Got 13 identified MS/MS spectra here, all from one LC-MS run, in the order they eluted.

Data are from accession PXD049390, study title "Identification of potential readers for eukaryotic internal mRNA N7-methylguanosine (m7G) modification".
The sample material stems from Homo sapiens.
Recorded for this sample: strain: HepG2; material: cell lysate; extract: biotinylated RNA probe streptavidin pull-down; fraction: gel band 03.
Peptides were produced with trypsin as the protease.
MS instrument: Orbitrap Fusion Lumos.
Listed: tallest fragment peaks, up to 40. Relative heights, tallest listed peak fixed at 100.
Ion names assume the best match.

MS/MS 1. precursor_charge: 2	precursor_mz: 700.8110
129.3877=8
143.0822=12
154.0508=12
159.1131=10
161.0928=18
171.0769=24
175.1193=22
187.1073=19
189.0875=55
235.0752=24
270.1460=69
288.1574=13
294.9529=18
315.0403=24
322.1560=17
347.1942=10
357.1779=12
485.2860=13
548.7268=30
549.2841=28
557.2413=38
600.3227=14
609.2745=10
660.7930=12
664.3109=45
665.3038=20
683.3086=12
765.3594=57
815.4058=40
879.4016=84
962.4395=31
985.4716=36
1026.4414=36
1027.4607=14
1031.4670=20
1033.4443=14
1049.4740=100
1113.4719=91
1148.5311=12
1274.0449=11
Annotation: 175.1193 is y1 +R | 322.1560 is y2 +M[Oxidation] | 549.2841 is y4 +NL | 664.3109 is y5 +D | 765.3594 is y6 +T | 879.4016 is y7 +N | 1026.4414 is y8 +M[Oxidation] | 1113.4719 is y9 +S | 557.2413 is y9^2 | 189.0875 is b2 +TS | 288.1574 is b3 +V | 485.2860 is y4-64 | 815.4058 is y7-64 | 962.4395 is y8-64 | 1049.4740 is y9-64 | 548.7268 is y9-17^2 | 171.0769 is b2-18 | 270.1460 is b3-18 | 357.1779 is b4-18 | 161.0928 is a2 | 159.1131 is int. SV-28 | 187.1073 is int. SV | 235.0752 is int. SM[Oxidation]
Peptide: TSVSM[Oxidation]NTDNLM[Oxidation]R
Estimated probability: 0.99
Runners-up: nothing close
PTMs: oxidation on M5 and oxidation on M11; Elemental formula: C53H93N17O23S2; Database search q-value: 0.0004; Source protein: DNA-directed RNA polymerase I subunit RPA2 (POLR1B, Q9H9Y6); Location: 407-418; Measured neutral mass: 1399.607 Da

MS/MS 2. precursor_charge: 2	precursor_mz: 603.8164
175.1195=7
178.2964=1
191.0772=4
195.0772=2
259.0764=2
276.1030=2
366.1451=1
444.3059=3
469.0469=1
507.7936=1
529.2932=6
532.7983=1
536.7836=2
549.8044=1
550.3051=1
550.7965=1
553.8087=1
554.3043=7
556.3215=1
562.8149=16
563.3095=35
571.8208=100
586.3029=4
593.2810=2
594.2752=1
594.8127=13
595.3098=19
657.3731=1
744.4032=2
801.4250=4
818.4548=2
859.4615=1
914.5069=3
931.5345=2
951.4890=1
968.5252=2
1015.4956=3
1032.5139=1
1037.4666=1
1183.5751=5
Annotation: 175.1195 is y1 +R | 444.3059 is y3 +LR | 818.4548 is y7 | 931.5345 is y8 +L | 276.1030 is b2 +QM[Oxidation] | 1032.5139 is b9 | 556.3215 is y4-17 | 657.3731 is y5-17 | 744.4032 is y6-17 | 801.4250 is y7-17 | 914.5069 is y8-17 | 259.0764 is b2-17 | 968.5252 is b9-64 | 1015.4956 is b9-17 | 571.8208 is precursor-64^2 | 594.8127 is precursor-18^2 | 595.3098 is precursor-17^2
Peptide: QM[Oxidation]LGSTELRR
Estimated probability: 0.90
Runners-up: nothing close
PTMs: oxidation on M2; Elemental formula: C48H87N17O17S; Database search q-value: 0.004; Source protein: TATA box-binding protein-associated factor RNA polymerase I subunit C (TAF1C, Q15572); Location: 662-671; Measured neutral mass: 1205.618 Da

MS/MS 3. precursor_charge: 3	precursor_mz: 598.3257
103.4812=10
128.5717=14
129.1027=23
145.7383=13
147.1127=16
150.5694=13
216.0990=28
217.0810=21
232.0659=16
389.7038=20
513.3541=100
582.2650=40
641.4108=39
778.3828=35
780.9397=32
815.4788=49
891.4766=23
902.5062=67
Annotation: 147.1127 is y1 +K | 513.3541 is y4 +PLR | 641.4108 is y5 +Q | 815.4788 is y7 +SS | 902.5062 is y8 +S | 216.0990 is b2 +SQ | 582.2650 is b5 +QHT | 778.3828 is b7 +PV | 891.4766 is b8 +L | 129.1027 is y1-18 | 780.9397 is y14-17^2
Peptide: SQQHTPVLSSSQPLRK
Estimated probability: 0.99
Runners-up: nothing close
PTMs: none; Elemental formula: C76H129N25O25; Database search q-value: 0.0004; Source protein: TATA box-binding protein-associated factor RNA polymerase I subunit C (TAF1C, Q15572); Location: 848-863; Measured neutral mass: 1791.955 Da

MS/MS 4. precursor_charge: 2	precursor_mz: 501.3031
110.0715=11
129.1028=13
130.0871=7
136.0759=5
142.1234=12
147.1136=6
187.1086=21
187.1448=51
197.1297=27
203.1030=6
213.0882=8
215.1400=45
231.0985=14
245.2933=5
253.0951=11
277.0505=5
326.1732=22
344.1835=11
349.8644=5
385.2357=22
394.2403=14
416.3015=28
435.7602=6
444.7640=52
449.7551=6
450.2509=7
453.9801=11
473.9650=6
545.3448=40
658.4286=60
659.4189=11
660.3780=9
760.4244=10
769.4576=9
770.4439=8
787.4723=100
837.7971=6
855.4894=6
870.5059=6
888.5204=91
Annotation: 147.1136 is y1 +K | 416.3015 is y3 +LR | 545.3448 is y4 +E | 658.4286 is y5 +I | 787.4723 is y6 +E | 394.2403 is y6^2 | 888.5204 is y7 +T | 444.7640 is y7^2 | 215.1400 is b2 +IT | 344.1835 is b3 +E | 129.1028 is y1-18 | 130.0871 is y1-17 | 769.4576 is y6-18 | 770.4439 is y6-17 | 385.2357 is y6-18^2 | 870.5059 is y7-18 | 435.7602 is y7-18^2 | 197.1297 is b2-18 | 326.1732 is b3-18 | 187.1448 is a2 | 203.1030 is int. TE-28 | 213.0882 is int. TE-18 | 231.0985 is int. TE
Peptide: ITEIELRK
Estimated probability: 0.99
Runners-up: nothing close
PTMs: none; Elemental formula: C44H80N12O14; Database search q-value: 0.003; Source protein: Cleavage and polyadenylation specificity factor subunit 2 (CPSF2, Q9P2I0); Location: 376-383; Measured neutral mass: 1000.592 Da

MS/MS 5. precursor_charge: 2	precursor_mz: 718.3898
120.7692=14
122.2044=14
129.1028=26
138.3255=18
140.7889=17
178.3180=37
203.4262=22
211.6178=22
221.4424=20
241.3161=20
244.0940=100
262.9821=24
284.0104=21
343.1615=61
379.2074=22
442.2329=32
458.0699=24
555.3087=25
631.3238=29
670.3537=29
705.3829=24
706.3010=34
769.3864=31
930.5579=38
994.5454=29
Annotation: 631.3238 is y5 | 994.5454 is y8 +ILH | 244.0940 is b2 +DQ | 343.1615 is b3 +V | 442.2329 is b4 +V | 555.3087 is b5 +I | 129.1028 is y1-18 | 930.5579 is y8-64
Peptide: DQVVILHHM[Oxidation]LSK
Estimated probability: 0.90
Runners-up: nothing close
PTMs: oxidation on M9; Elemental formula: C63H106N18O18S; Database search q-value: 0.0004; Source protein: RNA cytidine acetyltransferase (NAT10, Q9H0A0); Location: 35-46; Measured neutral mass: 1434.765 Da

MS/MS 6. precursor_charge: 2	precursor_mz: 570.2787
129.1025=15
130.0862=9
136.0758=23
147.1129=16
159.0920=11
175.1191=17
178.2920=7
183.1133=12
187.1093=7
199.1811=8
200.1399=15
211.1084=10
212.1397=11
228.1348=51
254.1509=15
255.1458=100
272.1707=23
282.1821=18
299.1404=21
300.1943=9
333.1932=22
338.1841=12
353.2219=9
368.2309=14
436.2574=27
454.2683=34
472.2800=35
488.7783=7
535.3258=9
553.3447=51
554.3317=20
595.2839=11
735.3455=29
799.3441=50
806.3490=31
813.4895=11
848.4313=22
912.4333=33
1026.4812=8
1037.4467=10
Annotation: 175.1191 is y1 +R | 338.1841 is y2 +Y | 595.2839 is y4 +QE | 799.3441 is y6 +GM[Oxidation] | 912.4333 is y7 +L | 1026.4812 is y8 +N | 228.1348 is b2 +LN | 735.3455 is y6-64 | 848.4313 is y7-64 | 211.1084 is b2-17 | 200.1399 is a2 | 136.0758 is imm Y
Peptide: LNLGM[Oxidation]QEYR
Estimated probability: 0.99
Runners-up: nothing close
PTMs: oxidation on M5; Elemental formula: C48H78N14O16S; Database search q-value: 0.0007; Source protein: Lysine-specific demethylase 9 (RSBN1, Q5VWQ0); Location: 320-328; Measured neutral mass: 1138.543 Da

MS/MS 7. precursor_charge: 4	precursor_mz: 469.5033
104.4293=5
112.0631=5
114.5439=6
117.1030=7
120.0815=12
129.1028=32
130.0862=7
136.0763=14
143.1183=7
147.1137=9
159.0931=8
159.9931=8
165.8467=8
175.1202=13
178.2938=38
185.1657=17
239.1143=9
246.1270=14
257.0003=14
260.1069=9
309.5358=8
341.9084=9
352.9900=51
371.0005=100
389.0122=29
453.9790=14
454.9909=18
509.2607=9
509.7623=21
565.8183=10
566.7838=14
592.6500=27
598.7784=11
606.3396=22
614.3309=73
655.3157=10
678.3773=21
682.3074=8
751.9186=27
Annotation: 175.1202 is y1 +R | 509.2607 is y9^2 | 614.3309 is y11^2 +PI | 678.3773 is y12^2 +K | 751.9186 is y13^2 +F | 592.6500 is y15^3 +C[Carbamidomethyl]L | 260.1069 is b2 +VC[Carbamidomethyl] | 655.3157 is y6-18 | 120.0815 is imm F
Peptide: VC[Carbamidomethyl]LFKPITSRPANSER
Estimated probability: 0.90
Runners-up: nothing close
PTMs: carbamidomethylation on C2; Elemental formula: C81H135N25O24S; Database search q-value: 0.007; Source protein: Cap-specific mRNA (nucleoside-2'-O-)-methyltransferase 1 (CMTR1, Q8N1G2); Location: 427-442; Measured neutral mass: 1873.984 Da

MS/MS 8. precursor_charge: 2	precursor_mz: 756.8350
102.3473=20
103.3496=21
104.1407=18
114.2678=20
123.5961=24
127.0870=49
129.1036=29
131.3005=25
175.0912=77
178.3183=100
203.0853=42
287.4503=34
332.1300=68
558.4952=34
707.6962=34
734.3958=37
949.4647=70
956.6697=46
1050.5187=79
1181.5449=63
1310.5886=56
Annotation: 949.4647 is y7 | 1050.5187 is y8 +T | 1181.5449 is y9 +M | 1310.5886 is y10 +E | 203.0853 is b2 +AM | 332.1300 is b3 +E | 129.1036 is y1-18 | 175.0912 is a2
Peptide: AMEMTWNNMEKK
Estimated probability: 0.90
Runners-up: nothing close
PTMs: none; Elemental formula: C63H101N17O20S3; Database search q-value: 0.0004; Source protein: Nucleolar transcription factor 1 (UBTF, P17480); Location: 514-525; Measured neutral mass: 1511.655 Da

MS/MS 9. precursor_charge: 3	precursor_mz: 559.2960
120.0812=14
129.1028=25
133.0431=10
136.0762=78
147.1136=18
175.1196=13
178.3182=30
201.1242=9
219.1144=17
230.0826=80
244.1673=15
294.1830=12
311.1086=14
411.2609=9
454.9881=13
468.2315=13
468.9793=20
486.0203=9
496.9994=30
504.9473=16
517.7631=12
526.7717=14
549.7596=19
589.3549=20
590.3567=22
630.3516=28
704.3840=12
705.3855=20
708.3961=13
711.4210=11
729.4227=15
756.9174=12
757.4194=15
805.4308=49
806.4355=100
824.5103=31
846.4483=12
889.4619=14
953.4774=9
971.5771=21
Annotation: 147.1136 is y1 +K | 244.1673 is y2 +P | 630.3516 is y5 +EEK | 729.4227 is y6 +V | 889.4619 is y7 +C[Carbamidomethyl] | 708.3961 is y12^2 | 756.9174 is y13^2 +P | 504.9473 is y13^3 | 129.1028 is y1-18 | 711.4210 is y6-18 | 133.0431 is imm C(cam) | 136.0762 is imm Y | 757.4194 is y13^2 13C
Peptide: YPSIIVNC[Carbamidomethyl]VEEKPK
Estimated probability: 0.90
Runners-up: nothing close
PTMs: carbamidomethylation on C8; Elemental formula: C75H122N18O23S; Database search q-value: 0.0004; Source protein: 5'-3' exoribonuclease 2 (XRN2, Q9H0D6); Location: 14-27; Measured neutral mass: 1674.866 Da

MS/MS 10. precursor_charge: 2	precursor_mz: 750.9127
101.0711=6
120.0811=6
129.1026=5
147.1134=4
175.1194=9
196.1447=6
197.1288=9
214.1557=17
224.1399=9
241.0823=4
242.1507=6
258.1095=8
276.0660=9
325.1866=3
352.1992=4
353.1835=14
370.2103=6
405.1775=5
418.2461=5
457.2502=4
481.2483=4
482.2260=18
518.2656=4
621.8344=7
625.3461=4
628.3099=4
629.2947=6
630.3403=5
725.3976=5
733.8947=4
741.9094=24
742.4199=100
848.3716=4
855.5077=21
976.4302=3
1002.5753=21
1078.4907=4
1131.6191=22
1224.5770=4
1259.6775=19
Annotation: 175.1194 is y1 +R | 418.2461 is y3 +KD | 742.4199 is y6 +PNI | 855.5077 is y7 +I | 1002.5753 is y8 +F | 1131.6191 is y9 +E | 1259.6775 is y10 +Q | 630.3403 is y10^2 | 242.1507 is b2 +QL | 370.2103 is b3 +Q | 725.3976 is y6-17 | 621.8344 is y10-17^2 | 224.1399 is b2-18 | 352.1992 is b3-18 | 353.1835 is b3-17 | 482.2260 is b4-17 | 628.3099 is b5-18 | 629.2947 is b5-17 | 101.0711 is a1 | 214.1557 is a2 | 741.9094 is precursor-18^2 | 258.1095 is int. QE | 325.1866 is int. IPN | 405.1775 is int. QEF | 518.2656 is int. LQEF | 120.0811 is imm F
Peptide: QLQEFIPNIKDR
Estimated probability: 0.99
Runners-up: nothing close
PTMs: none; Elemental formula: C67H109N19O20; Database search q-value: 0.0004; Source protein: Transcription termination factor 1 (TTF1, Q15361); Location: 497-508; Measured neutral mass: 1499.811 Da

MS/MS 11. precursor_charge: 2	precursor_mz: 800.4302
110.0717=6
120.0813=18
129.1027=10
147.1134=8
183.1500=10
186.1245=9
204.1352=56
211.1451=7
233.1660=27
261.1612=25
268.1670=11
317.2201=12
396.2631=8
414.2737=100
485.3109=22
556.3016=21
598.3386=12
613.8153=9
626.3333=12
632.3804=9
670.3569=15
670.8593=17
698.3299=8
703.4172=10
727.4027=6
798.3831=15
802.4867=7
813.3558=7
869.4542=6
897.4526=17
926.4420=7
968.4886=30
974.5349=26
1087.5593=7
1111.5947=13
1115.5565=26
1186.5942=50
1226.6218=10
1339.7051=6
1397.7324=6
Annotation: 147.1134 is y1 +K | 204.1352 is y2 +G | 317.2201 is y3 +L | 414.2737 is y4 +P | 485.3109 is y5 +A | 632.3804 is y6 +F | 703.4172 is y7 +A | 802.4867 is y8 +V | 974.5349 is y10 +GD | 1111.5947 is y11 +H | 556.3016 is y11^2 | 1226.6218 is y12 +D | 613.8153 is y12^2 | 1339.7051 is y13 +L | 670.3569 is y13^2 | 261.1612 is b2 +FL | 626.3333 is b5 +LDH | 798.3831 is b7 +GD | 897.4526 is b8 +V | 968.4886 is b9 +A | 1115.5565 is b10 +F | 1186.5942 is b11 +A | 129.1027 is y1-18 | 186.1245 is y2-18 | 396.2631 is y4-18 | 233.1660 is a2 | 598.3386 is a5 | 869.4542 is a8 | 1087.5593 is a10 | 183.1500 is int. PL-28 | 211.1451 is int. PL | 268.1670 is int. PLG | 110.0717 is imm H | 120.0813 is imm F | 670.8593 is y13^2 13C
Peptide: FLLDHGDVAFAPLGK
Estimated probability: 0.99
Runners-up: nothing close
PTMs: none; Elemental formula: C76H114N18O20; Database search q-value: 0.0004; Source protein: TATA box-binding protein-associated factor RNA polymerase I subunit C (TAF1C, Q15572); Location: 110-124; Measured neutral mass: 1598.846 Da

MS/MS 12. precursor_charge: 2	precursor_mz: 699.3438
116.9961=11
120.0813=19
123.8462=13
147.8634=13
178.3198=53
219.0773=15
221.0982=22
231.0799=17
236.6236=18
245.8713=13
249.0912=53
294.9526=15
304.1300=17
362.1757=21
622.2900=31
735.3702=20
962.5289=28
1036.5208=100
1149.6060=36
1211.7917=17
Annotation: 622.2900 is y6 | 735.3702 is y7 +I | 1036.5208 is y10 +GML | 1149.6060 is y11 +I | 249.0912 is b2 +M[Oxidation]T | 362.1757 is b3 +I | 231.0799 is b2-18 | 221.0982 is a2
Peptide: M[Oxidation]TIGMLIESMAGK
Estimated probability: 0.90
Runners-up: nothing close
PTMs: oxidation on M1; Elemental formula: C58H104N14O19S3; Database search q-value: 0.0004; Source protein: DNA-directed RNA polymerase I subunit RPA2 (POLR1B, Q9H9Y6); Location: 924-936; Measured neutral mass: 1396.673 Da

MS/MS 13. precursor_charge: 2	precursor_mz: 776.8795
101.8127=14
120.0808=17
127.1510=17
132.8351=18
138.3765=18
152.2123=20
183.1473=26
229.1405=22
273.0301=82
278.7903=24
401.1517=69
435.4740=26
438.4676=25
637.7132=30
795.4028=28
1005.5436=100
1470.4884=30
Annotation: 795.4028 is y6 | 1005.5436 is y8 +PL | 401.1517 is b4 | 120.0808 is imm F
Peptide: [Gln->pyro-Glu]-QTMGFPLLTYQDR
Estimated probability: 0.90
Runners-up: nothing close
PTMs: cyclisation to pyroglutamate on the N-terminus; Elemental formula: C70H105N17O21S; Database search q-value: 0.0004; Source protein: DNA-directed RNA polymerase I subunit RPA2 (POLR1B, Q9H9Y6); Location: 694-706; Measured neutral mass: 1551.744 Da